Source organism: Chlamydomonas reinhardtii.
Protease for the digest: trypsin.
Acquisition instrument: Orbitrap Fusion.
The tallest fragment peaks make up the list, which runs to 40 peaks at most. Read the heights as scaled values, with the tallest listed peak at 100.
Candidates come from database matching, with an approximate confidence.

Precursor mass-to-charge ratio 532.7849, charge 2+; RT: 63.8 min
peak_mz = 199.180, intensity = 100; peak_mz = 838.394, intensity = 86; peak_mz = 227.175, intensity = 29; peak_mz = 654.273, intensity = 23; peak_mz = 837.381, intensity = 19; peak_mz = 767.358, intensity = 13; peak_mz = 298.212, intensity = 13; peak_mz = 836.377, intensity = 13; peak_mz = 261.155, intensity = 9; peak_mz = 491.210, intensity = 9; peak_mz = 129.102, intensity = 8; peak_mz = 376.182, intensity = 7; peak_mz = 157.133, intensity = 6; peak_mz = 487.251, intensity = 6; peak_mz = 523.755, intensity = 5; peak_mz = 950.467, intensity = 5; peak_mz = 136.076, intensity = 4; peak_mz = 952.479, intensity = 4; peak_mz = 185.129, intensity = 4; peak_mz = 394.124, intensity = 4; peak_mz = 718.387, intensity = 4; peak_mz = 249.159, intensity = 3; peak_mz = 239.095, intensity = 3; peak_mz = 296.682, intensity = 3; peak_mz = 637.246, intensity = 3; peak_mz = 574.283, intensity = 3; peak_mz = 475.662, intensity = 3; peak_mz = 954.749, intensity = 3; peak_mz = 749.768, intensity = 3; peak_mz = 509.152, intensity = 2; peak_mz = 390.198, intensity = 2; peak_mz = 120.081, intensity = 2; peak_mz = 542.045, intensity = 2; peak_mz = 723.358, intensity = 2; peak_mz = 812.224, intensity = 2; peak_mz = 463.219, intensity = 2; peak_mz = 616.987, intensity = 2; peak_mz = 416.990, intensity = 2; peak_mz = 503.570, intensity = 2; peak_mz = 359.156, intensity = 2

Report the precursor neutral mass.
1063.555 Da, which is the difference m/z − 1.00728 multiplied by 2.

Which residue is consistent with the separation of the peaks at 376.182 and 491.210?
gap=115.028; residue=aspartate (D); residue mass=115.027

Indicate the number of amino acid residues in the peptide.
It contains 9 residues.

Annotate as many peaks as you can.
129.102 is y1-H2O | 136.076 is immonium Y | 157.133 is internal IA-CO | 185.129 is internal IA | 199.180 is a2 | 227.175 is b2 | 261.155 is y2 | 298.212 is b3 | 359.156 is y3-NH3 | 376.182 is y3 | 394.124 is internal YDD | 463.219 is internal ALYD | 491.210 is y4 | 637.246 is y5-NH3 | 654.273 is y5 | 767.358 is y6 | 838.394 is y7

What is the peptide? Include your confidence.
LIALYDDNK
Confidence in the match: 99%

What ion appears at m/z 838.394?
The peak at m/z 838.394 comes from y7, that is, the last 7 residues (ALYDDNK), charge 1+.

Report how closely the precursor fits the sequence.
The expected m/z is 532.7848, making the error +0.3 ppm.